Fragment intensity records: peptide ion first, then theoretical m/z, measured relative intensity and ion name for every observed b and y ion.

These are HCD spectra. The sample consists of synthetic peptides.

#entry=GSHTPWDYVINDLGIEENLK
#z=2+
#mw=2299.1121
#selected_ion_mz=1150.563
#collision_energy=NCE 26
#Mass;rel. int.;Ion
282.120;17.6;b_3
374.240;10.9;y_3
383.167;100.0;b_4
503.282;3.9;y_4
632.325;9.7;y_5
745.409;2.9;y_6
781.326;16.9;b_7
802.430;11.7;y_7
915.515;14.2;y_8
944.390;6.9;b_8
1043.458;11.1;b_9
1144.584;9.8;y_10
1156.542;3.6;b_10
1257.668;8.6;y_11
1356.737;3.1;y_12
1519.800;7.0;y_13
//

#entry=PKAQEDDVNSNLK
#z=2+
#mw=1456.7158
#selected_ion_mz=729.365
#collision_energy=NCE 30
#Mass;rel. int.;Ion
147.113;10.4;y_1
226.155;89.8;b_2
297.192;14.1;b_3
656.312;11.5;b_12^2
674.383;18.6;y_6
680.839;52.2;y_12^2
789.410;13.5;y_7
904.437;19.4;y_8
1033.480;37.9;y_9
1161.538;11.0;y_10
1232.575;100.0;y_11
//

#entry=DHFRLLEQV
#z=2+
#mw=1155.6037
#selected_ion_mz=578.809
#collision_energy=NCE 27
#Mass;rel. int.;Ion
118.086;5.0;y_1
246.145;14.9;y_2
253.093;41.9;b_2
335.177;3.5;b_5^2
375.187;6.5;y_3
391.719;8.9;b_6^2
400.162;7.0;b_3
456.240;27.1;b_7^2
488.271;1.2;y_4
520.270;100.0;b_8^2
521.296;16.2;y_8^2
556.263;7.3;b_4
669.347;10.1;b_5
757.457;12.5;y_6
782.431;29.7;b_6
904.525;42.0;y_7
911.473;60.7;b_7
1039.532;15.5;b_8
//

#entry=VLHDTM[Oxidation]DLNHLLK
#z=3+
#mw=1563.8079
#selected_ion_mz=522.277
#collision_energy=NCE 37
#Mass;rel. int.;Ion
147.113;100.0;y_1
213.160;17.6;b_2
255.674;15.3;y_4^2
260.197;66.5;y_2
283.650;3.6;b_5^2
312.695;7.3;y_5^2
350.219;51.4;b_3
357.168;4.1;b_6^2
369.237;15.8;y_6^2
373.281;34.0;y_3
414.681;11.1;b_7^2
426.751;3.6;y_7^2
465.246;21.1;b_4
500.268;6.3;y_8^2
510.340;40.0;y_4
550.792;8.4;y_9^2
566.293;26.6;b_5
596.774;17.8;b_10^2
608.306;5.5;y_10^2
624.383;61.9;y_5
676.835;21.4;y_11^2
713.329;7.0;b_6
733.377;5.2;y_12^2
737.467;22.3;y_6
828.356;38.1;b_7
852.494;24.2;y_7
941.440;6.9;b_8
999.529;4.6;y_8
1055.483;21.2;b_9
1100.577;6.1;y_9
1215.604;6.9;y_10
//

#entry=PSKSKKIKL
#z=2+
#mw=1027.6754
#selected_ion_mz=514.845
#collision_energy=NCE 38
#Mass;rel. int.;Ion
132.102;31.0;y_1
185.092;55.9;b_2
260.197;100.0;y_2
449.298;61.3;b_8^2
466.319;56.8;y_8^2
656.409;49.0;b_6
716.503;79.2;y_6
844.598;51.6;y_7
931.630;73.5;y_8
//

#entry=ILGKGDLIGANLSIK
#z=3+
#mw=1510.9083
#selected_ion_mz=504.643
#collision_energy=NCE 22
#Mass;rel. int.;Ion
147.113;6.1;y_1
227.175;17.6;b_2
260.197;6.4;y_2
323.200;3.2;y_6^2
347.229;4.0;y_3
349.216;6.9;b_7^2
351.711;13.3;y_7^2
405.758;8.4;b_8^2
408.253;11.4;y_8^2
434.269;4.4;b_9^2
574.356;11.0;y_5
584.340;6.3;b_6
643.377;57.0;y_13^2
645.393;6.8;y_6
697.424;76.3;b_7
699.919;29.2;y_14^2
702.414;100.0;y_7
810.508;8.5;b_8
815.499;2.6;y_8
//

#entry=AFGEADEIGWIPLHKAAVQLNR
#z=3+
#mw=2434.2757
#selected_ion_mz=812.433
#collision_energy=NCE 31
#Mass;rel. int.;Ion
175.119;6.3;y_1
219.113;32.3;b_2
276.134;27.1;b_3
289.162;2.7;y_2
402.246;3.0;y_3
405.177;15.8;b_4
450.275;5.3;y_8^2
476.214;3.6;b_5
518.804;16.8;y_9^2
530.305;7.5;y_4
575.346;1.5;y_10^2
591.241;4.7;b_6
623.873;100.0;y_11^2
629.373;8.1;y_5
680.415;24.9;y_12^2
700.410;12.2;y_6
720.284;4.6;b_7
771.447;29.0;y_7
773.454;12.2;y_13^2
801.965;74.5;y_14^2
833.368;2.1;b_8
858.507;33.1;y_15^2
899.542;19.5;y_8
923.028;16.1;y_16^2
980.542;28.3;y_17^2
1016.060;29.8;y_18^2
1036.601;11.0;y_9
1080.582;5.5;y_19^2
1109.092;38.7;y_20^2
1149.685;3.0;y_10
1246.738;66.2;y_11
1359.822;8.1;y_12
1602.923;4.0;y_14
//

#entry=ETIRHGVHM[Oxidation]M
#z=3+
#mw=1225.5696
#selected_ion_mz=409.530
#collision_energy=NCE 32
#Mass;rel. int.;Ion
150.058;87.9;y_1
231.098;8.8;b_2
297.094;59.6;y_2
319.174;4.0;b_5^2
347.685;14.7;b_6^2
397.219;11.4;b_7^2
434.153;28.3;y_3
442.205;7.9;y_7^2
465.749;56.9;b_8^2
498.747;45.5;y_8^2
500.283;26.0;b_4
539.267;11.6;b_9^2
549.271;27.6;y_9^2
590.242;15.5;y_5
694.363;17.8;b_6
727.301;6.3;y_6
793.432;100.0;b_7
//

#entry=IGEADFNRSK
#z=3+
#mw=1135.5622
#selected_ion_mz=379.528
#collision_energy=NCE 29
#Mass;rel. int.;Ion
147.113;8.6;y_1
171.113;13.3;b_2
234.145;6.1;y_2
252.648;0.6;y_4^2
300.155;1.0;b_3
326.182;39.4;y_5^2
383.696;28.2;y_6^2
390.246;10.1;y_3
419.214;80.4;y_7^2
483.736;15.9;y_8^2
504.289;43.5;y_4
512.246;100.0;y_9^2
651.357;80.1;y_5
766.384;77.5;y_6
837.421;91.3;y_7
//

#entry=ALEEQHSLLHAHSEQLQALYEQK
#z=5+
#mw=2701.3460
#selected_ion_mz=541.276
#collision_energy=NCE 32
#Mass;rel. int.;Ion
147.113;29.4;y_1
185.128;44.0;b_2
275.171;25.5;y_2
314.171;8.1;b_3
404.214;24.5;y_3
528.258;13.5;b_14^3
567.277;100.0;y_4
570.945;51.4;b_15^3
571.272;47.9;b_5
608.639;7.9;b_16^3
651.326;9.5;b_17^3
680.361;42.0;y_5
683.847;6.1;b_12^2
708.331;17.2;b_6
711.368;9.0;y_18^3
727.363;11.8;b_13^2
751.398;74.2;y_6
791.884;45.7;b_14^2
855.913;77.9;b_15^2
879.457;12.3;y_7
908.447;6.3;b_8
912.455;24.6;b_16^2
976.485;7.6;b_17^2
//

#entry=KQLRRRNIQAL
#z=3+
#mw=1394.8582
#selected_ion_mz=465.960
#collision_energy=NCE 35
#Mass;rel. int.;Ion
132.102;100.0;y_1
203.139;43.0;y_2
419.778;13.3;b_6^2
435.767;8.2;y_7^2
476.799;17.6;b_7^2
533.341;28.4;b_8^2
570.360;10.7;y_9^2
597.371;41.8;b_9^2
632.889;24.7;b_10^2
634.389;17.7;y_10^2
//

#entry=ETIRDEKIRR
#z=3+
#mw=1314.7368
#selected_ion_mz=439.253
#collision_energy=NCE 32
#Mass;rel. int.;Ion
166.114;1.1;y_2^2
175.119;56.3;y_1
222.656;4.9;y_3^2
231.098;3.4;b_2
286.703;47.3;y_4^2
308.158;1.9;b_5^2
331.220;4.2;y_2
351.224;100.0;y_5^2
408.738;20.6;y_6^2
444.304;7.0;y_3
500.283;6.5;b_4
543.331;18.2;y_8^2
571.320;22.1;b_9^2
593.854;6.7;y_9^2
615.310;59.0;b_5
701.442;1.8;y_5
744.352;12.9;b_6
872.447;4.0;b_7
985.531;2.3;b_8
//